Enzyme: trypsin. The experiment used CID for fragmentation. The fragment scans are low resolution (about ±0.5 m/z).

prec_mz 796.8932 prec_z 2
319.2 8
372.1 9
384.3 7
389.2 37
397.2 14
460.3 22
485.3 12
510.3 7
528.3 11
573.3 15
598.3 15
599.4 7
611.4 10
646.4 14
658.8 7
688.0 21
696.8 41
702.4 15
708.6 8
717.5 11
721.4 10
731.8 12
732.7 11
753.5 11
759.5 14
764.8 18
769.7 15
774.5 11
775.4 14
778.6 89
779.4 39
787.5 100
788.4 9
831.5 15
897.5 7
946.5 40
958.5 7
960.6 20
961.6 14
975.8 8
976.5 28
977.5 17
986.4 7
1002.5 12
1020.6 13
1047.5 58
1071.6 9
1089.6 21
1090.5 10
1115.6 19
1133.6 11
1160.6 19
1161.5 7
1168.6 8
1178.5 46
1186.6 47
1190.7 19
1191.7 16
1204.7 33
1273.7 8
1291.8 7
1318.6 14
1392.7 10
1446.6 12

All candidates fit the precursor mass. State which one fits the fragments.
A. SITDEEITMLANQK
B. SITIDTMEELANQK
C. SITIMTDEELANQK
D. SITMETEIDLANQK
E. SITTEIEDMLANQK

SITIMTDEELANQK, labeled C. Matched b and y ions by option: 15 for A, 16 for B, 18 for C, 15 for D and 15 for E.

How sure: secure, 99%
Assignments: 389.2 = y3, 460.3 = y4, 573.3 = y5, 702.4 = y6, 831.5 = y7, 946.5 = y8, 1047.5 = y9, 1178.5 = y10, 1291.8 = y11, 646.4 = y11++, 1392.7 = y12, 696.8 = y12++, 753.5 = y13++, 1020.6 = b9, 1133.6 = b10, 1204.7 = b11, 1318.6 = b12, 1446.6 = b13, 1160.6 = y10-H2O, 1273.7 = y11-H2O, 397.2 = b4-H2O, 528.3 = b5-H2O, 1002.5 = b9-H2O, 1115.6 = b10-H2O, 1186.6 = b11-H2O, 787.5 = p-H2O++